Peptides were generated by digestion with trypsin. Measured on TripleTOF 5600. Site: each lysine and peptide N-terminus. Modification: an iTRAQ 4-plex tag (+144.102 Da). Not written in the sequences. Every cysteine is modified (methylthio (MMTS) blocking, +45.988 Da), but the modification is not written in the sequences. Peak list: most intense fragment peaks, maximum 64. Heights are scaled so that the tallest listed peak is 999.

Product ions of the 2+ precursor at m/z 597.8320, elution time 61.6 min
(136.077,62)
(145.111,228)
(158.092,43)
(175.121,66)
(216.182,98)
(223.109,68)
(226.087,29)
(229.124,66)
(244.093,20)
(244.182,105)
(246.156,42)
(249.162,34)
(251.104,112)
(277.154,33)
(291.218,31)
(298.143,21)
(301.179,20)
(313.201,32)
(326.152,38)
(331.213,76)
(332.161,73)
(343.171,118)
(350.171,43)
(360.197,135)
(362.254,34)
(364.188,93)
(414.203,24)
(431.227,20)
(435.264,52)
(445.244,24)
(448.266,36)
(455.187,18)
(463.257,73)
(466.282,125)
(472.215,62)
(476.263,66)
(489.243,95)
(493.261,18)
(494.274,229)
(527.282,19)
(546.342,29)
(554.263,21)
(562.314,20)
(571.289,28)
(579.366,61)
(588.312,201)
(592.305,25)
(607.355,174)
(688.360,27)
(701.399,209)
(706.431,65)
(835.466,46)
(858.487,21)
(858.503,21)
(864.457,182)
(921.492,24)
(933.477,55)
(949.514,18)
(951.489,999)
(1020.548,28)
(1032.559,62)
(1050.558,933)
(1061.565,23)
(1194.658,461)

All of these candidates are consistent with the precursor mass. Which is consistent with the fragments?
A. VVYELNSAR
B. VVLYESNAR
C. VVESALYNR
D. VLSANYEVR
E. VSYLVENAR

Option E: VSYLVENAR. Totals of matched b and y ions: 6 for A, 8 for B, 4 for C, 5 for D and 16 for E.

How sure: 0.99
What each peak is:
175.121	y1
246.156	y2
360.197	y3
489.243	y4
588.312	y5
701.399	y6
864.457	y7
951.489	y8
244.182	b1
331.213	b2
494.274	b3
607.355	b4
706.431	b5
835.466	b6
949.514	b7
1020.548	b8
158.092	y1-NH3
343.171	y3-NH3
472.215	y4-NH3
571.289	y5-NH3
933.477	y8-H2O
313.201	b2-H2O
476.263	b3-H2O
216.182	a1
466.282	a3
579.366	a4
1194.658	prec
223.109	internal-SY-CO
244.093	internal-EN
249.162	internal-YL-CO
251.104	internal-SY
277.154	internal-YL
364.188	internal-SYL
414.203	internal-VENA
463.257	internal-SYLV
136.077	imm. Y
145.111	tag ion